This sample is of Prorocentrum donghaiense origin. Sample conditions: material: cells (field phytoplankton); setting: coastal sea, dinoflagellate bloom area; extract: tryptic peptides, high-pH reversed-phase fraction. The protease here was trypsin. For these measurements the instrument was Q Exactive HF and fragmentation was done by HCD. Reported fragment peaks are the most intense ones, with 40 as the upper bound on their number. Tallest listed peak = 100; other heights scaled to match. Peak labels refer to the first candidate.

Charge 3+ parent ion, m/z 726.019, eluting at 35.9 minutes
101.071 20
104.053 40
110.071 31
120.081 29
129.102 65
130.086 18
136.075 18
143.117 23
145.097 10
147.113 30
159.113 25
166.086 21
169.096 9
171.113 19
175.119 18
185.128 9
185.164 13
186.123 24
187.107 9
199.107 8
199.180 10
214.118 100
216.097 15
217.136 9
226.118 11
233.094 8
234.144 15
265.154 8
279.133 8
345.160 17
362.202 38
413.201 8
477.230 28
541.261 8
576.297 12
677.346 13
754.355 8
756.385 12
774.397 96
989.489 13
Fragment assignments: 214.118 = b2, 774.397 = y8, 129.102 = y1-18, 104.053 = immonium M, 362.202 = y4, 110.071 = immonium H, 147.113 = y1, 477.230 = y5, 186.123 = a2, 101.071 = immonium Q, 171.113 = PT-28 internal, 130.086 = y1-17, 345.160 = b3, 216.097 = SQ internal, 234.144 = y2, 989.489 = y10, 677.346 = y7, 756.385 = y8-18, 576.297 = y6, 226.118 = QP internal, 199.107 = PT internal, 413.201 = PTVD internal, 541.261 = PTVDGA internal, 233.094 = MT internal
Proposed peptides:
1. (carb)-GLMTTIHAM(ox)TASQPTVDGASK (more likely than not)
2. (carb)-GLMTTIH(ox)AMTASQPTVDGASK (less likely)